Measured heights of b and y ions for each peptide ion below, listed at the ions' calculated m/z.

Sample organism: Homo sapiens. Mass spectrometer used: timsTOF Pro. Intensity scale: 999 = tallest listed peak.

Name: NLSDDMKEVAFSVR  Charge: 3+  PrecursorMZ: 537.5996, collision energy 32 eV
361.219=354 [y3]
508.288=334 [y4]
533.789=370 [y9^2+]
579.325=398 [y5]
591.303=402 [y10^2+]
678.393=744 [y6]
807.436=398 [y7]
935.531=999 [y8]

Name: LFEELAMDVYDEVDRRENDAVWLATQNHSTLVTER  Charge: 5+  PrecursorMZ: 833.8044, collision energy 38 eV
261.160=596 [b2]
390.202=741 [b3]
504.278=609 [y4]
519.245=569 [b4]
617.362=933 [y5]
632.329=569 [b5]
643.328=999 [y11^2+]
703.366=661 [b6]
718.409=324 [y6]
805.441=562 [y7]
834.407=847 [b7]
913.419=569 [b15^2+]
1056.543=404 [y9]

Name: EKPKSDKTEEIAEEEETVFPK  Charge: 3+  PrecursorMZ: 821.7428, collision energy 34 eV
296.179=75 [y5^2+]
591.350=483 [y5]
643.335=999 [b11^2+]
678.854=333 [b12^2+]
849.435=566 [y7]
1103.542=333 [y19^2+]
1107.521=566 [y9]
1172.579=624 [b10]

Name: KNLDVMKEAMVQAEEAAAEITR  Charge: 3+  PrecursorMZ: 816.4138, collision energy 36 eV
430.727=513 [y8^2+]
515.273=47 [b9^2+]
518.293=466 [y4]
570.325=124 [b5]
580.794=445 [b10^2+]
589.330=357 [y5]
594.796=616 [y11^2+]
630.328=626 [b11^2+]
644.331=373 [y12^2+]
660.367=456 [y6]
694.357=569 [b12^2+]
701.365=342 [b6]
729.876=435 [b13^2+]
731.405=999 [y7]
745.369=228 [y14^2+]
794.397=792 [b14^2+]
829.460=274 [b7]
858.918=590 [b15^2+]
860.447=191 [y8]
894.437=476 [b16^2+]
929.956=290 [b17^2+]
958.503=399 [b8]
989.490=331 [y9]
1029.995=264 [b19^2+]
1060.527=336 [y10]
1103.048=476 [y20^2+]
1160.070=424 [y21^2+]
1188.585=124 [y11]
1259.649=316 [b11]
1287.654=243 [y12]

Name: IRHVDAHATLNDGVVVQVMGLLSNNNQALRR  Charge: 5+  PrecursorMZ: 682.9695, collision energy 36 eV
436.246=581 [y7^2+]
450.744=871 [b8^2+]
493.268=755 [y8^2+]
501.267=813 [b9^2+]
536.784=523 [y9^2+]
593.326=529 [y10^2+]
614.831=523 [b11^2+]
621.347=250 [b5]
643.400=157 [y5]
649.868=75 [y11^2+]
672.344=470 [b12^2+]
678.379=987 [y12^2+]
692.384=529 [b6]
700.855=999 [b13^2+]
743.899=569 [y13^2+]
750.389=627 [b14^2+]
757.443=145 [y6]
793.433=331 [y14^2+]
799.924=81 [b15^2+]
829.443=436 [b7]
849.458=546 [b16^2+]
857.462=505 [y15^2+]
900.480=261 [b8]
906.997=267 [y16^2+]
1001.528=360 [b9]
1114.612=430 [b10]

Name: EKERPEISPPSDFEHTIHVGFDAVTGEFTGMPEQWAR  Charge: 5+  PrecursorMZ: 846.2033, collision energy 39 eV
387.187=190 [b3]
393.698=538 [y6^2+]
432.235=469 [y3]
459.219=651 [y7^2+]
485.254=493 [b8^2+]
487.729=198 [y8^2+]
533.780=311 [b9^2+]
560.294=222 [y4]
582.306=522 [b10^2+]
689.337=328 [y5]
755.343=36 [y13^2+]
769.384=299 [b6]
786.389=999 [y6]
804.877=320 [y14^2+]
917.430=417 [y7]
940.445=348 [b16^2+]
969.500=218 [b8]
974.451=267 [y8]
1065.516=324 [b18^2+]
1075.499=259 [y9]
1143.561=372 [b20^2+]
1310.127=372 [b23^2+]
1641.776=40 [b14]

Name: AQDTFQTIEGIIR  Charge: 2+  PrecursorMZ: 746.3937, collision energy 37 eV
315.130=999 [b3]
416.178=438 [b4]
563.246=673 [b5]
587.351=632 [y5]
700.435=754 [y6]
801.483=999 [y7]
929.541=662 [y8]
1177.658=683 [y10]

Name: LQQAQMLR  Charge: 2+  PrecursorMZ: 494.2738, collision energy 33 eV
288.203=283 [y2]
419.243=749 [y3]
547.302=405 [y4]
618.339=425 [y5]
746.398=999 [y6]
813.429=149 [b7]
874.456=358 [y7]

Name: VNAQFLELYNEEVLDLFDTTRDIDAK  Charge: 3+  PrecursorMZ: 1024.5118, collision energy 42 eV
214.119=545 [b2]
218.150=685 [y2]
285.156=636 [b3]
333.177=719 [y3]
413.214=644 [b4]
560.283=619 [b5]
561.288=735 [y5]
647.836=999 [y11^2+]
673.367=644 [b6]
705.349=842 [y12^2+]
761.891=759 [y13^2+]
802.409=256 [b7]
818.437=702 [y7]
875.947=719 [y15^2+]
915.493=627 [b8]
940.468=850 [y16^2+]
997.489=578 [y17^2+]
1034.511=413 [y9]
1078.557=322 [b9]
1079.021=908 [y18^2+]
1135.563=83 [y19^2+]
1192.600=157 [b10]
1200.084=685 [y20^2+]
1256.626=396 [y21^2+]
1294.664=413 [y11]
1330.161=495 [y22^2+]
1429.708=479 [y24^2+]

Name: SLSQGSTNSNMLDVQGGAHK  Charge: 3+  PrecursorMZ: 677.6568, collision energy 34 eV
597.310=999 [y6]
808.378=679 [y16^2+]
811.406=611 [y8]
924.490=659 [y9]
1055.530=446 [y10]

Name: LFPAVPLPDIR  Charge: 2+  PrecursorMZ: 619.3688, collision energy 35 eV
288.203=609 [y2]
429.250=828 [b4]
500.283=739 [y4]
528.318=999 [b5]
613.367=552 [y5]
710.420=828 [y6]
809.488=349 [y7]
880.525=487 [y8]
977.578=609 [y9]

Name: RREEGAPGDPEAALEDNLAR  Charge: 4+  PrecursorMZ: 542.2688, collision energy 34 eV
427.217=946 [b8^2+]
473.283=683 [y4]
484.731=646 [b9^2+]
588.310=466 [y5]
597.779=608 [b11^2+]
633.297=999 [b12^2+]
717.353=871 [y6]
901.474=451 [y8]
972.511=579 [y9]

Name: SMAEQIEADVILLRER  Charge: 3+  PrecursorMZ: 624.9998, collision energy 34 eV
419.159=535 [b4]
449.795=815 [y7^2+]
542.827=796 [y9^2+]
573.347=140 [y4]
607.349=375 [y10^2+]
660.302=656 [b6]
663.891=999 [y11^2+]
686.431=484 [y5]
727.920=445 [y12^2+]
792.441=433 [y13^2+]
799.515=528 [y6]
827.960=458 [y14^2+]
898.583=274 [y7]